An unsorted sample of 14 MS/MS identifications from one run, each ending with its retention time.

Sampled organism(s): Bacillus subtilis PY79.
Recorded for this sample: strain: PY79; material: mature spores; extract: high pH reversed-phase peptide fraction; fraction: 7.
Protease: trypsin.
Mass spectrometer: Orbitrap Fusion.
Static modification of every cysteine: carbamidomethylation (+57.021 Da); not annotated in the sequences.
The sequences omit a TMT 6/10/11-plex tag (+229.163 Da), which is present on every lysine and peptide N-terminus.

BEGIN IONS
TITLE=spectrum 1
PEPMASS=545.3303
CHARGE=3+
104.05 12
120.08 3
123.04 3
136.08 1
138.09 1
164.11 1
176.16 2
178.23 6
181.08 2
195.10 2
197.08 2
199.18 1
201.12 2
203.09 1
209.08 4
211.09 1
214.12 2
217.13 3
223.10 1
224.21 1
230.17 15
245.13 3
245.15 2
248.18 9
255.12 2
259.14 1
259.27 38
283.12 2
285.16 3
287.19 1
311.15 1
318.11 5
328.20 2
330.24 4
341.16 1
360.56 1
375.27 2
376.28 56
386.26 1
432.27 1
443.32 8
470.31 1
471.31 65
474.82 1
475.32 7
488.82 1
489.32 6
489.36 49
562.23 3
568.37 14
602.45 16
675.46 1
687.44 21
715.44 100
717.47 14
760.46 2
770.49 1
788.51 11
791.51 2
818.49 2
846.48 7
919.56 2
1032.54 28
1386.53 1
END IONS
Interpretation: GALPFMADLIK
Reliability: 0.99
Labelled peaks: {"y1+": 376.28, "y2+": 489.36, "y3+": 602.45, "y4+": 717.47, "y5+": 788.51, "y6+": 919.56, "b1+": 287.19, "b3+": 471.31, "b4+": 568.37, "b5+": 715.44, "b6+": 846.48, "b8+": 1032.54, "y5-H2O+": 770.49, "a2+": 330.24, "a3+": 443.32, "a5+": 687.44, "a6+": 818.49, "int. MA": 203.09, "int. PF-CO": 217.13, "int. PF": 245.13, "int. MAD": 318.11, "int. PFMAD": 562.23, "imm(M)": 104.05, "imm(F)": 120.08, "whole tag": 230.17}
Eluted at 100.3 min

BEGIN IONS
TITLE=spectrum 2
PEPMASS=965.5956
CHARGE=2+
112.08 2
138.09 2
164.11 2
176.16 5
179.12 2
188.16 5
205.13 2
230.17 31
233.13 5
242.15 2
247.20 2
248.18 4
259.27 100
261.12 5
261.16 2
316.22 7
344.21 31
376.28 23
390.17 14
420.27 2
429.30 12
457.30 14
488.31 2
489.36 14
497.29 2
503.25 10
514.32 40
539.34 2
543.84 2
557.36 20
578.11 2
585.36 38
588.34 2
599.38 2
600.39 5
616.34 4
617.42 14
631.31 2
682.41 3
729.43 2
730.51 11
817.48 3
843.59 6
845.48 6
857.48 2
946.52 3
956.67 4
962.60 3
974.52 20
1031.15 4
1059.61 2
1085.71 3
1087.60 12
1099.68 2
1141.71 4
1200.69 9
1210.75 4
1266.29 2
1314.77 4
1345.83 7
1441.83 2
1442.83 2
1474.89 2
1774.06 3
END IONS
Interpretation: NLGAPYELLLQIK
Reliability: 0.99
Labelled peaks: {"y1+": 376.28, "y2+": 489.36, "y3+": 617.42, "y4+": 730.51, "y5+": 843.59, "y6+": 956.67, "y7+": 1085.71, "y9+": 1345.83, "b1+": 344.21, "b2+": 457.30, "b3+": 514.32, "b4+": 585.36, "b5+": 682.41, "b6+": 845.48, "b7+": 974.52, "b8+": 1087.60, "b9+": 1200.69, "b11+": 1441.83, "y3-NH3+": 600.39, "b3-NH3+": 497.29, "a1+": 316.22, "a2+": 429.30, "a4+": 557.36, "a6+": 817.48, "a7+": 946.52, "a8+": 1059.61, "int. PY-CO": 233.13, "int. LQ": 242.15, "int. PY": 261.12, "int. PYE": 390.17, "int. PYEL": 503.25, "int. PYELL": 616.34, "int. PYELLL": 729.43, "whole tag": 230.17, "b11+ isotope": 1442.83}
Eluted at 103.9 min

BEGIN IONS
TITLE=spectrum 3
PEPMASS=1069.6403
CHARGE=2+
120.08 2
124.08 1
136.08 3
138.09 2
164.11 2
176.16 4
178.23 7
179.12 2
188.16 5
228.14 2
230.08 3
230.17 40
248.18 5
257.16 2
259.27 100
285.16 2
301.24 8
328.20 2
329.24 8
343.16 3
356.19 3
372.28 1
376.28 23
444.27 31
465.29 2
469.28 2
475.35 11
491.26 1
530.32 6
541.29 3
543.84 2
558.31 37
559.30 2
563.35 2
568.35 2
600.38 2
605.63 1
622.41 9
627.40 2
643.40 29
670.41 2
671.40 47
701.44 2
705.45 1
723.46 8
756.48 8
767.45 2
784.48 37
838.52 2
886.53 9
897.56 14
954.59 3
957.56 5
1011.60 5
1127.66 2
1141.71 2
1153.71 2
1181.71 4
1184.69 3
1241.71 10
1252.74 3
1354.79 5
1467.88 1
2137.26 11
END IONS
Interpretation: VDNLIIGGGLAYTFVK
Reliability: 0.90
Labelled peaks: {"y1+": 376.28, "y2+": 475.35, "y3+": 622.41, "y4+": 723.46, "y5+": 886.53, "y6+": 957.56, "y8+": 1127.66, "y9+": 1184.69, "y10+": 1241.71, "y11+": 1354.79, "y12+": 1467.88, "b1+": 329.24, "b2+": 444.27, "b3+": 558.31, "b4+": 671.40, "b5+": 784.48, "b6+": 897.56, "b7+": 954.59, "b8+": 1011.60, "b10+": 1181.71, "b11+": 1252.74, "y4-H2O+": 705.45, "b3-NH3+": 541.29, "b5-NH3+": 767.45, "a1+": 301.24, "a3+": 530.32, "a4+": 643.40, "a5+": 756.48, "a10+": 1153.71, "int. NL": 228.14, "int. DN": 230.08, "int. IGGG": 285.16, "int. DNL": 343.16, "imm(F)": 120.08, "imm(Y)": 136.08, "whole tag": 230.17}
Eluted at 103.2 min

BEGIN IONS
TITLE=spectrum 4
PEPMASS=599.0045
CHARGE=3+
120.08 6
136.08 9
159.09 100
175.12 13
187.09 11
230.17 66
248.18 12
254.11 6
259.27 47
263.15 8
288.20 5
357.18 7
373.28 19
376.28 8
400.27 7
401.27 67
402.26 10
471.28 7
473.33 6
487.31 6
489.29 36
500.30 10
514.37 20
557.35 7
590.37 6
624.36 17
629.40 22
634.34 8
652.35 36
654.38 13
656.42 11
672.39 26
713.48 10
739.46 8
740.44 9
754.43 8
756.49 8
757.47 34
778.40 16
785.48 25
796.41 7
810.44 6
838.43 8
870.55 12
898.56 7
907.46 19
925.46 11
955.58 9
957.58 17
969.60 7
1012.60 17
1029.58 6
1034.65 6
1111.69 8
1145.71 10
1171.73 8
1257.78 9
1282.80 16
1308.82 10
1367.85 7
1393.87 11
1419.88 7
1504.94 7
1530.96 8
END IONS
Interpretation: TASYWSLQDILLR
Reliability: 0.99
Labelled peaks: {"y1+": 175.12, "y2+": 288.20, "y4+": 514.37, "y5+": 629.40, "y6+": 757.47, "y7+": 870.55, "y8+": 957.58, "b2+": 402.26, "b3+": 489.29, "b4+": 652.35, "b5+": 838.43, "b6+": 925.46, "y6-H2O+": 739.46, "y6-NH3+": 740.44, "b3-H2O+": 471.28, "b4-H2O+": 634.34, "b6-H2O+": 907.46, "a4+": 624.36, "a5+": 810.44, "int. LQD": 357.18, "imm(Y)": 136.08, "imm(W)": 159.09, "whole tag": 230.17}
Eluted at 98.6 min

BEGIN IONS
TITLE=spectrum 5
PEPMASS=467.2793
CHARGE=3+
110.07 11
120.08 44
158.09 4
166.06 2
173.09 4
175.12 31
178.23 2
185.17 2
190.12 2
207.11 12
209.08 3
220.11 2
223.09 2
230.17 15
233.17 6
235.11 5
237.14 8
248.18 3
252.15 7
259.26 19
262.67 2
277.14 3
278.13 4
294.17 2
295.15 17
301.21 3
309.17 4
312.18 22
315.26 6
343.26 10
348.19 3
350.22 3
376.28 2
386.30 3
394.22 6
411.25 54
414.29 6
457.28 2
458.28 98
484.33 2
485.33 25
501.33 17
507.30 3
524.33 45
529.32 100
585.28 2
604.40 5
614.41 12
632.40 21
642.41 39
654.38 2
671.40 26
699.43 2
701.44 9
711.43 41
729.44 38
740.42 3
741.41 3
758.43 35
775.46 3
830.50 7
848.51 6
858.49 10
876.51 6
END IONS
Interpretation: IDALSFIVHR
Reliability: 0.99
Labelled peaks: {"y1+": 175.12, "y2+": 312.18, "y3+": 411.25, "y4+": 524.33, "y4++": 262.67, "y5+": 671.40, "y6+": 758.43, "b1+": 343.26, "b2+": 458.28, "b3+": 529.32, "b4+": 642.41, "b5+": 729.44, "b6+": 876.51, "y1-NH3+": 158.09, "y2-H2O+": 294.17, "y2-NH3+": 295.15, "y3-NH3+": 394.22, "y4-NH3+": 507.30, "y5-NH3+": 654.38, "y6-H2O+": 740.42, "y6-NH3+": 741.41, "b5-H2O+": 711.43, "b6-H2O+": 858.49, "a1+": 315.26, "a3+": 501.33, "a4+": 614.41, "a5+": 701.44, "a6+": 848.51, "int. SF-CO": 207.11, "int. SF": 235.11, "int. VH": 237.14, "int. LSF": 348.19, "int. IVH": 350.22, "imm(H)": 110.07, "imm(F)": 120.08, "whole tag": 230.17}
Eluted at 80.0 min

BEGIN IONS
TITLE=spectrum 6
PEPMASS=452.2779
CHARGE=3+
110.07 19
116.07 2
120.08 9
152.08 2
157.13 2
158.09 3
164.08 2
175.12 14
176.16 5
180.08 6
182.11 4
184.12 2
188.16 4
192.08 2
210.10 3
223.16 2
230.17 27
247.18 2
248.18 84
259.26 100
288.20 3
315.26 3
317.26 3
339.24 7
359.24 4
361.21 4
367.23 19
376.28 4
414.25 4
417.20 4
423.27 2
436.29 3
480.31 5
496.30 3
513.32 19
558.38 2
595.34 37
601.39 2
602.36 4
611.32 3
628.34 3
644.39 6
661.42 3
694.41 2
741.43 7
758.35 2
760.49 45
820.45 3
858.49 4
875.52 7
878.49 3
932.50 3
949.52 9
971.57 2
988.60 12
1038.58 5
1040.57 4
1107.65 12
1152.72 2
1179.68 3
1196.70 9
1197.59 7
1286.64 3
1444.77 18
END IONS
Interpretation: HIDVREK
Reliability: 0.99
Labelled peaks: {"y1+": 376.28, "y3+": 661.42, "y4+": 760.49, "y5+": 875.52, "y6+": 988.60, "b1+": 367.23, "b1++": 184.12, "b2+": 480.31, "b3+": 595.34, "b4+": 694.41, "y3-NH3+": 644.39, "y5-NH3+": 858.49, "y6-NH3+": 971.57, "a1+": 339.24, "imm(H)": 110.07, "whole tag": 230.17}
Eluted at 36.9 min

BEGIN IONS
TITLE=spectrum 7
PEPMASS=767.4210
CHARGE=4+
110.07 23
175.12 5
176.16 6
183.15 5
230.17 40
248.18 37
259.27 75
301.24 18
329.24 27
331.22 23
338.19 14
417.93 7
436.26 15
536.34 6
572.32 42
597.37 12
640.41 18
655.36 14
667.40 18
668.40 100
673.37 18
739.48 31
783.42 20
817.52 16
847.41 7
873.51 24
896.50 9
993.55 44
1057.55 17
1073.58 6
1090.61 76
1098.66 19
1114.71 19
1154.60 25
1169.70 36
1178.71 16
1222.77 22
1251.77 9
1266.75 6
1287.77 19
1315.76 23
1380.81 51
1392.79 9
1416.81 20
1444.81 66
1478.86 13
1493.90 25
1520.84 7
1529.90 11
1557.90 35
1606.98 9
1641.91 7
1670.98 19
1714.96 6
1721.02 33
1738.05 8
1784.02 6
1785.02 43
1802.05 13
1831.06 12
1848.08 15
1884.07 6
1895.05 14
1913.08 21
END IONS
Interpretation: VPM(ox)TFKHELLNQPPIQM(ox)PGGSVR
Reliability: 0.99
Labelled peaks: {"y1+": 175.12, "y6+": 572.32, "y8+": 847.41, "y10+": 1057.55, "y11+": 1154.60, "b1+": 329.24, "b6+": 1178.71, "b7+": 1315.76, "b8+": 1444.81, "b9+": 1557.90, "b10+": 1670.98, "b11+": 1785.02, "b12+": 1913.08, "y7-CH4SO+": 655.36, "y8-CH4SO+": 783.42, "y9-CH4SO+": 896.50, "y10-CH4SO+": 993.55, "y11-CH4SO+": 1090.61, "b6-CH4SO+": 1114.71, "b7-CH4SO+": 1251.77, "b8-CH4SO+": 1380.81, "b9-CH4SO+": 1493.90, "b10-CH4SO+": 1606.98, "b11-CH4SO+": 1721.02, "b12-H2O+": 1895.05, "a1+": 301.24, "a7+": 1287.77, "a8+": 1416.81, "a9+": 1529.90, "int. QPPI": 436.26, "imm(H)": 110.07, "whole tag": 230.17}
Eluted at 65.3 min

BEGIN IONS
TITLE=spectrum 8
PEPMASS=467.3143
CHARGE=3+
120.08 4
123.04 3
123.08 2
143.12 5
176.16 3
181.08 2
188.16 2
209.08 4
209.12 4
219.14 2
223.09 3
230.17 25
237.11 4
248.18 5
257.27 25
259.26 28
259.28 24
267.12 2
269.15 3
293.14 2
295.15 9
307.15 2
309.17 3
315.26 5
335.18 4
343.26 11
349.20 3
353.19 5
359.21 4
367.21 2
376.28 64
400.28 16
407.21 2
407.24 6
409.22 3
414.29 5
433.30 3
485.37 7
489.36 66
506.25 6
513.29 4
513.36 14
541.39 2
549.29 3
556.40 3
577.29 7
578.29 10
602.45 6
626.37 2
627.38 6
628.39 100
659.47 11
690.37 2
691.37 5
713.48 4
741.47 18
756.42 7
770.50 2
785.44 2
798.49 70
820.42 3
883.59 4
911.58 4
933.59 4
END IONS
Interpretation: LGIDLGIIK
Reliability: 0.99
Labelled peaks: {"y1+": 376.28, "y2+": 489.36, "y3+": 602.45, "y4+": 659.47, "b1+": 343.26, "b2+": 400.28, "b3+": 513.36, "b4+": 628.39, "b5+": 741.47, "b6+": 798.49, "b7+": 911.58, "a1+": 315.26, "a3+": 485.37, "a5+": 713.48, "a6+": 770.50, "a7+": 883.59, "whole tag": 230.17}
Eluted at 89.4 min

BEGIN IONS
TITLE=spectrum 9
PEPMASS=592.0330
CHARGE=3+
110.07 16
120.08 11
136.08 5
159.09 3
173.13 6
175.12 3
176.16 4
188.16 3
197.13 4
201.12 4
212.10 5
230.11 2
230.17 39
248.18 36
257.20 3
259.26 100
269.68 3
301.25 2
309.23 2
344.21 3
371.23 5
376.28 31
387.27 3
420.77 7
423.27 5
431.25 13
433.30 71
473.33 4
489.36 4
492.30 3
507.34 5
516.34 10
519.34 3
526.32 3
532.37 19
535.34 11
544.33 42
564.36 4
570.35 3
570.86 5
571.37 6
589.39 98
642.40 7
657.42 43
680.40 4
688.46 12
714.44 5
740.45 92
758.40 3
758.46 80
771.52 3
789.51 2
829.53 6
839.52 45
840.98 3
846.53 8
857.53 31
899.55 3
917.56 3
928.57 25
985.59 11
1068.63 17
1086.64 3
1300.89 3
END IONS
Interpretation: NSIITVAGTVGVGK
Reliability: 0.99
Labelled peaks: {"y1+": 376.28, "y2+": 433.30, "y3+": 532.37, "y4+": 589.39, "y5+": 688.46, "y6+": 789.51, "y7+": 846.53, "y8+": 917.56, "b1+": 344.21, "b2+": 431.25, "b3+": 544.33, "b4+": 657.42, "b5+": 758.46, "b6+": 857.53, "b7+": 928.57, "b8+": 985.59, "b9+": 1086.64, "y8-H2O+": 899.55, "b3-H2O+": 526.32, "b5-H2O+": 740.45, "b6-H2O+": 839.52, "b9-H2O+": 1068.63, "a3+": 516.34, "int. SI-CO": 173.13, "int. SI": 201.12, "int. AGT-H2O": 212.10, "int. AGT": 230.11, "whole tag": 230.17}
Eluted at 69.7 min

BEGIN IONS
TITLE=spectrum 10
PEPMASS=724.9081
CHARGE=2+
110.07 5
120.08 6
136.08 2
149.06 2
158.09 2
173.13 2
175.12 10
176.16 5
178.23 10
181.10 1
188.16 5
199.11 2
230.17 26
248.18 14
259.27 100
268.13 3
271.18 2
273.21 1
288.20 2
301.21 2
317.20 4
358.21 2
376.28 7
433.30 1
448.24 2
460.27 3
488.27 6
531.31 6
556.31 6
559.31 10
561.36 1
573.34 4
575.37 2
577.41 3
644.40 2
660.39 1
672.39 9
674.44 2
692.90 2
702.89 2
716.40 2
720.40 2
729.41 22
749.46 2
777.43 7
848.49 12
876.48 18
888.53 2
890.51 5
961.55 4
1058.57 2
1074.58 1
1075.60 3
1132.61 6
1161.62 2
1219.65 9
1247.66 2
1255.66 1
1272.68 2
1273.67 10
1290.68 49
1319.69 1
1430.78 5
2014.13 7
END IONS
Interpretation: SGNALGFPTSLR
Reliability: 0.99
Labelled peaks: {"y1+": 175.12, "y2+": 288.20, "y5+": 573.34, "y6+": 720.40, "y7+": 777.43, "y8+": 890.51, "y9+": 961.55, "y10+": 1075.60, "y11+": 1132.61, "b1+": 317.20, "b3+": 488.27, "b4+": 559.31, "b5+": 672.39, "b6+": 729.41, "b7+": 876.48, "b9+": 1074.58, "b10+": 1161.62, "y1-NH3+": 158.09, "y2-NH3+": 271.18, "y3-NH3+": 358.21, "y5-NH3+": 556.31, "y10-NH3+": 1058.57, "a3+": 460.27, "a4+": 531.31, "a5+": 644.40, "a7+": 848.49, "parent-NH3++": 716.40, "imm(F)": 120.08, "whole tag": 230.17}
Eluted at 61.9 min

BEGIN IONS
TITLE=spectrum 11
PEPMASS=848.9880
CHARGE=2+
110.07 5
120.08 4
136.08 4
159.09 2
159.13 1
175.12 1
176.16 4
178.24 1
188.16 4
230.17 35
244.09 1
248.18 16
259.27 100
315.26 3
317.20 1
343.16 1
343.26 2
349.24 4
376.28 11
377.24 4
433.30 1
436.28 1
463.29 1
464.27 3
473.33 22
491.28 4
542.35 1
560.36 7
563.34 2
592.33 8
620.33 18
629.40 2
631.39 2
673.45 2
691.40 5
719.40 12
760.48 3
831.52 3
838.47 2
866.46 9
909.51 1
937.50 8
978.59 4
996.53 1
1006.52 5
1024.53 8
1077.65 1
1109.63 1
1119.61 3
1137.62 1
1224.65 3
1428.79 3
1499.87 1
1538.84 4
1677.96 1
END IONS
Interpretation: FNEVFASLSPK
Reliability: 0.99
Labelled peaks: {"y1+": 376.28, "y2+": 473.33, "y3+": 560.36, "y4+": 673.45, "y5+": 760.48, "y6+": 831.52, "y7+": 978.59, "y8+": 1077.65, "b1+": 377.24, "b2+": 491.28, "b3+": 620.33, "b4+": 719.40, "b5+": 866.46, "b6+": 937.50, "b7+": 1024.53, "b8+": 1137.62, "b9+": 1224.65, "y3-H2O+": 542.35, "b7-H2O+": 1006.52, "b8-H2O+": 1119.61, "a1+": 349.24, "a2+": 463.29, "a3+": 592.33, "a4+": 691.40, "a5+": 838.47, "a6+": 909.51, "a7+": 996.53, "a8+": 1109.63, "int. NE": 244.09, "int. NEV": 343.16, "imm(F)": 120.08, "whole tag": 230.17}
Eluted at 86.3 min

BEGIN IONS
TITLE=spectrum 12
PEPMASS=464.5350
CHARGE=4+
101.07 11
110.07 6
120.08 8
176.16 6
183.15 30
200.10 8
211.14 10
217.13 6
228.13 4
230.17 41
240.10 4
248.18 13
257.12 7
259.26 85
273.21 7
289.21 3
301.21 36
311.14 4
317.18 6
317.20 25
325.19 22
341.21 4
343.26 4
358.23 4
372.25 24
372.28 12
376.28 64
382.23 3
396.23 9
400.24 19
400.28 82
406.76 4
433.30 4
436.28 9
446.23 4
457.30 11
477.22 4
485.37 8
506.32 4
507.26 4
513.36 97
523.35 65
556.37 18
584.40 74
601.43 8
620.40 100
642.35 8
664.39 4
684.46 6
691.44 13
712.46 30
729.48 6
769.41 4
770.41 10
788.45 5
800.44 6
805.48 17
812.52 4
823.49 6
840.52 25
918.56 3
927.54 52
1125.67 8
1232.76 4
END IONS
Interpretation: AVIAQQPINAPFK
Reliability: 0.99
Labelled peaks: {"y1+": 376.28, "y2+": 523.35, "y3+": 620.40, "y4+": 691.44, "y5+": 805.48, "y6+": 918.56, "b1+": 301.21, "b2+": 400.28, "b3+": 513.36, "b4+": 584.40, "b5+": 712.46, "b6+": 840.52, "y2-NH3+": 506.32, "y5-NH3+": 788.45, "b6-NH3+": 823.49, "a1+": 273.21, "a2+": 372.28, "a3+": 485.37, "a5+": 684.46, "a6+": 812.52, "int. PI-CO": 183.15, "int. AQ": 200.10, "int. PI": 211.14, "int. IN": 228.13, "int. QQ": 257.12, "int. PIN": 325.19, "int. PINA": 396.23, "imm(Q)": 101.07, "imm(F)": 120.08, "whole tag": 230.17}
Eluted at 67.0 min

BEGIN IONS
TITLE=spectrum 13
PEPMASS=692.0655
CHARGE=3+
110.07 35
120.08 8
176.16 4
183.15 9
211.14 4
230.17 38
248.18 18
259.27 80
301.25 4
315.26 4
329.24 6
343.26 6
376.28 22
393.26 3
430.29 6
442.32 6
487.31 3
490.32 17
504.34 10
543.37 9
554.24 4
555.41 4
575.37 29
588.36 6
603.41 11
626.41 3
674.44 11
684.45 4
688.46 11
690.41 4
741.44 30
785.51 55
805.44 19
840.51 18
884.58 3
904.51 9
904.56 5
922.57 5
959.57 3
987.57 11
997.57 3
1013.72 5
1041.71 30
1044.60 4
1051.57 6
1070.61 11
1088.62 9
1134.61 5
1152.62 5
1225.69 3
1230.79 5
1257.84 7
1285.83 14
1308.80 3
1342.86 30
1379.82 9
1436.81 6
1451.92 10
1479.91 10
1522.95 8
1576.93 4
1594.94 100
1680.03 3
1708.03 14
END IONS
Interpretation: VTLM(ox)DVFTHPIAQK
Reliability: 0.99
Labelled peaks: {"y1+": 376.28, "y2+": 504.34, "y3+": 575.37, "y4+": 688.46, "y5+": 785.51, "y5++": 393.26, "y6+": 922.57, "b1+": 329.24, "b2+": 430.29, "b3+": 543.37, "b4+": 690.41, "b5+": 805.44, "b6+": 904.51, "b7+": 1051.57, "b8+": 1152.62, "y2-NH3+": 487.31, "b4-CH4SO+": 626.41, "b5-CH4SO+": 741.44, "b6-CH4SO+": 840.51, "b7-CH4SO+": 987.57, "b8-CH4SO+": 1088.62, "b8-H2O+": 1134.61, "b9-CH4SO+": 1225.69, "a1+": 301.25, "imm(H)": 110.07, "imm(F)": 120.08, "whole tag": 230.17}
Eluted at 75.4 min

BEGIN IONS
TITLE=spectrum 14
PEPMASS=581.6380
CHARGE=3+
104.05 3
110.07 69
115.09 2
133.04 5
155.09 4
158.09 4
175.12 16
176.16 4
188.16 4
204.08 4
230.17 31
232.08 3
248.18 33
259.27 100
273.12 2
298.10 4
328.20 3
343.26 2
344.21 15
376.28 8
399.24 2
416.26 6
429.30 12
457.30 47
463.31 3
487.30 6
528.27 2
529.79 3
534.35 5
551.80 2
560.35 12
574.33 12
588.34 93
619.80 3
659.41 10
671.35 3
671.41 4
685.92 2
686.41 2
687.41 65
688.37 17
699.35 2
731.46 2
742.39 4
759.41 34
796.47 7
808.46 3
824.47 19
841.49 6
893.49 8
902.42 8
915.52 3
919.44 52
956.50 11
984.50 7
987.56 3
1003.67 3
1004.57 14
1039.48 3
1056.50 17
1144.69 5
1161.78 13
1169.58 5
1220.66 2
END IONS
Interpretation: NLMVHCANSAAGLR
Reliability: 0.99
Labelled peaks: {"y1+": 175.12, "y4+": 416.26, "y5+": 487.30, "y6+": 574.33, "y7+": 688.37, "y8+": 759.41, "y9+": 919.44, "y10+": 1056.50, "b1+": 344.21, "b2+": 457.30, "b3+": 588.34, "b4+": 687.41, "b5+": 824.47, "b6+": 984.50, "b7++": 528.27, "b8+": 1169.58, "y1-NH3+": 158.09, "y3-NH3+": 328.20, "y4-NH3+": 399.24, "y7-NH3+": 671.35, "y8-NH3+": 742.39, "y9-NH3+": 902.42, "y10-NH3+": 1039.48, "b9-H2O++": 619.80, "a2+": 429.30, "a3+": 560.35, "a4+": 659.41, "a5+": 796.47, "a6+": 956.50, "int. CA-CO": 204.08, "int. CA": 232.08, "int. ANS": 273.12, "int. HC": 298.10, "imm(M)": 104.05, "imm(H)": 110.07, "imm(C(cam))": 133.04, "whole tag": 230.17}
Eluted at 40.5 min